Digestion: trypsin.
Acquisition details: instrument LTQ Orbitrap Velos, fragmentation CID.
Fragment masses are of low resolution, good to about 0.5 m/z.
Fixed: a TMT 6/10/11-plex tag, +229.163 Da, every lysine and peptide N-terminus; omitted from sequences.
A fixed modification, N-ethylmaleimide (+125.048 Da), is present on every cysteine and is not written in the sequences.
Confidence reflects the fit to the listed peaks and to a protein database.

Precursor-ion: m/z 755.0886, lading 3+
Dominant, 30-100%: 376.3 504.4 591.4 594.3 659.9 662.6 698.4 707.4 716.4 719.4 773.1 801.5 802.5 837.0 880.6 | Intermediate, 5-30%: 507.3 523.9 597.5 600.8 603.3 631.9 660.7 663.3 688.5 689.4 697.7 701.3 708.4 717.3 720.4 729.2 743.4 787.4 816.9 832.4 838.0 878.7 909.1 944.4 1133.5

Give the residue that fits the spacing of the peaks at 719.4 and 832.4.
For a gap of 113.0, the match is leucine or isoleucine (L/I), with residue mass 113.1.

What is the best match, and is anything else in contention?
EQCIETFLILGASQK
Match probability: 0.99
Close rivals: none in contention

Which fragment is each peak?
y_1	376.3
y_2	504.4
y_3	591.4
b_7-18^2	594.3
b_7^2 or y_9^2	603.3
b_8^2	659.9
y_4	662.6
y_5-18	701.3
b_9-18^2	707.4
b_9^2	716.4
y_5	719.4
y_5 M+1	720.4
b_10^2	773.1
b_11^2	801.5
y_6	832.4
b_12^2	837.0
b_13^2	880.6